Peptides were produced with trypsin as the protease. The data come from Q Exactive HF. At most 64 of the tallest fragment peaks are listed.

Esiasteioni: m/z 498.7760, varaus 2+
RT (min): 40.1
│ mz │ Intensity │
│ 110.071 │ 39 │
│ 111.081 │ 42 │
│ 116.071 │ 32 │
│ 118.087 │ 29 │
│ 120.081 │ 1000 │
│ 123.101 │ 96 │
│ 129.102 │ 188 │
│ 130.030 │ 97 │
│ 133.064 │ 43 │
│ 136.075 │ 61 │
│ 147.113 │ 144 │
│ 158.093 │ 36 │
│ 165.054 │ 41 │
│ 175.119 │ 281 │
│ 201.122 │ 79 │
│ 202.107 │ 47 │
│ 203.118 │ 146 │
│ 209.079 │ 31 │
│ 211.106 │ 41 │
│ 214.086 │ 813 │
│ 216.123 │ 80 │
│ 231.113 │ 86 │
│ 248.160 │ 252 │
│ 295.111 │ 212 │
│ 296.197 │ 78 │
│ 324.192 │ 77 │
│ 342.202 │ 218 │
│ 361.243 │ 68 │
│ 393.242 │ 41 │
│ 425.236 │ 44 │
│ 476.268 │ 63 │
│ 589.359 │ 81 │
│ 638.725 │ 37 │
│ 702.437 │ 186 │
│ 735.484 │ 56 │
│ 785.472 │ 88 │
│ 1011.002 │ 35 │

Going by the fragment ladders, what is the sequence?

The neutral mass is 995.537 Da for the 2+ precursor at m/z 498.7760.

y series read C-terminus first; origin at water plus a proton (19.018):
y1 147.113: +128.095 = K
y2 248.160: +101.047 = T
y3 361.243: +113.083 = L/I
y4 476.268: +115.025 = D
y5 589.359: +113.091 = L/I
y6 702.437: +113.078 = L/I
What is left from the last y ion to MH+: 294.11 = a gap consistent with F + M(+15.99), or M + Y

From these steps alone: [gap 294.11]LLDLTK. L = Leu or Ile.

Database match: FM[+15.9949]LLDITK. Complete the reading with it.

The gap of 294.11 is FM[+15.9949], calculated 294.104.
Total: 995.536 Da calculated, 995.537 Da from the precursor.

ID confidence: 99%
Peak labels: immonium F = 120.081, y1-H2O = 129.102, y1 = 147.113, b2-CH4SO = 231.113, y2 = 248.160, b2 = 295.111, LLD internal = 342.202, y3 = 361.243, y7-CH4SO^2+ = 393.242, y7^2+ = 425.236, y4 = 476.268, y5 = 589.359, y6 = 702.437, y7-CH4SO = 785.472